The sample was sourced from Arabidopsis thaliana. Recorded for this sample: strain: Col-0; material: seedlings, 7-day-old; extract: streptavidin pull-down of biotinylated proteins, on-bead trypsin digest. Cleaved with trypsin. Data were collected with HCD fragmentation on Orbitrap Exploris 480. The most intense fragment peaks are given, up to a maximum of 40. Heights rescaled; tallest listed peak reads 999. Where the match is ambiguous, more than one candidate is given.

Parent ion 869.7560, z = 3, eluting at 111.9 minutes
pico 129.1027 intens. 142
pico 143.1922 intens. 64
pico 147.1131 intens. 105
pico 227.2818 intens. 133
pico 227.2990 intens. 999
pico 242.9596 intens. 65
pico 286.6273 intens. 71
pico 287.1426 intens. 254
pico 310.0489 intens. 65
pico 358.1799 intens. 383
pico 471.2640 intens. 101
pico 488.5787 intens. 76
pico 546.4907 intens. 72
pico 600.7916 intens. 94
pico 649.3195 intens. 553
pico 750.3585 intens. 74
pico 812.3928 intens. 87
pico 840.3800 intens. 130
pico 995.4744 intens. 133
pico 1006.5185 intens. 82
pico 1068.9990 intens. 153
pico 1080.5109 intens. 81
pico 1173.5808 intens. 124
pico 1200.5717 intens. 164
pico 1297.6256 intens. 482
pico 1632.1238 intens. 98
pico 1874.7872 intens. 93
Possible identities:
  [Acetyl]-MLAIFHEAFAHPPEELNSPASEK	0.90
Elemental formula: C118H175N29O36S
Mass error: -0.5 ppm
Intensity explained: 55%
Observed mass: 2606.246 Da
Matched peaks: y1-H2O at 129.1027, y1 at 147.1131, b2 at 287.1426, b3 at 358.1799, b4 at 471.2640, y11^2 at 600.7916, y12^2 at 649.3195, b17^2 at 995.4744, y19^2 at 1068.9990, b10 at 1173.5808, y11 at 1200.5717, y12 at 1297.6256